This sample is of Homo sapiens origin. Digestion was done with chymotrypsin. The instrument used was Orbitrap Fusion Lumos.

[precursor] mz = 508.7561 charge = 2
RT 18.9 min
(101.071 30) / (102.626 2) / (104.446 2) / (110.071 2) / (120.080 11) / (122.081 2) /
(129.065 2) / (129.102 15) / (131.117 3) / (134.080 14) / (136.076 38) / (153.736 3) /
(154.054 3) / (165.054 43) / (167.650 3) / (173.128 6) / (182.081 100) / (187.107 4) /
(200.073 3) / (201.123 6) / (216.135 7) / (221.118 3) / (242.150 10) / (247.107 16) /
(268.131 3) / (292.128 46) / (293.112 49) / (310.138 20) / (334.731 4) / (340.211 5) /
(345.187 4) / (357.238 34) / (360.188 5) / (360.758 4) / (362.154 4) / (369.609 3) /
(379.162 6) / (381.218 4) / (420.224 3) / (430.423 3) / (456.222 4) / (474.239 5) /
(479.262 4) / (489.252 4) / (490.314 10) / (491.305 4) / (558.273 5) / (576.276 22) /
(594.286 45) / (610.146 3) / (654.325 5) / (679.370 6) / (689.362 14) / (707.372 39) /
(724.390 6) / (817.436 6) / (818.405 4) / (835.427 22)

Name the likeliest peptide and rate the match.
- SKGSFSIQY (almost certain, 99%)

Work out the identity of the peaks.
Q immonium: 101.071
F immonium: 120.080
Y immonium: 136.076
internal-SI-CO: 173.128
y1: 182.081
internal-SI: 201.123
b2: 216.135
internal-IQ: 242.150
y2-H2O: 292.128
y2-NH3: 293.112
y2: 310.138
b7-H2O^2: 345.187
b4: 360.188
internal-GSFS: 379.162
internal-KGSF: 420.224
b6-H2O: 576.276
b6: 594.286
b7-H2O: 689.362
b7: 707.372
b8-NH3: 818.405
b8: 835.427